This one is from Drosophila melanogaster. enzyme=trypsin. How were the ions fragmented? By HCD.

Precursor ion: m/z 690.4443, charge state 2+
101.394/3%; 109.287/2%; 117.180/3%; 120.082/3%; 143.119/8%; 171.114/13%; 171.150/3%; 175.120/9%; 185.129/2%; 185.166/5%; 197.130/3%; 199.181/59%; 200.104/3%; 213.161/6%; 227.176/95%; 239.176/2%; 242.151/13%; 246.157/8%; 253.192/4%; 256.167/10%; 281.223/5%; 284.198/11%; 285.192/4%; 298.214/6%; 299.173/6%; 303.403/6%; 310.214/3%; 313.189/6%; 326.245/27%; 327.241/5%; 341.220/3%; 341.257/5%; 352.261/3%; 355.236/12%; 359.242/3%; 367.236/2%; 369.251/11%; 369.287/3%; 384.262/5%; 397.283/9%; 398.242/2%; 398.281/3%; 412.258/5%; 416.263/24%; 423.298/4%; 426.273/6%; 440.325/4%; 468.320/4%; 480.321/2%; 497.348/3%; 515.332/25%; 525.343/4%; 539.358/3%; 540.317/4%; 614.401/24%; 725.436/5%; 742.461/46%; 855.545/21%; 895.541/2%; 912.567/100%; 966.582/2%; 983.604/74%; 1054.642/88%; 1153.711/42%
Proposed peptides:
1. LLVAAGLQVVGLAR, 99%
Mods: none
Calculated monoisotopic mass: 1378.8660 Da
Precursor neutral mass: 1378.874 Da
Order taken from the database: none
Assigned peaks: VA-CO internal = 143.119; VA internal = 171.114; y1 = 175.120; LA internal = 185.129; LV-CO internal = 185.166; a2 = 199.181; AAG internal = 200.104; LV internal = 213.161; b2 = 227.176; LQ internal = 242.151; y2 = 246.157; VVG internal = 256.167; LVA internal = 284.198; GLQ internal = 299.173; AAGL internal = 313.189; b3 = 326.245; LQV internal = 341.220; LVAA internal = 355.236; y3 = 359.242; VVGL internal = 369.251; a4 = 369.287; b4 = 397.283; GLQV internal = 398.242; y4 = 416.263; a5 = 440.325; b5 = 468.320; a6 = 497.348; y5 = 515.332; b6 = 525.343; y6 = 614.401; y7-NH3 = 725.436; y7 = 742.461; y8 = 855.545; y9-NH3 = 895.541; y9 = 912.567; y10-NH3 = 966.582; y10 = 983.604; y11 = 1054.642; y12 = 1153.711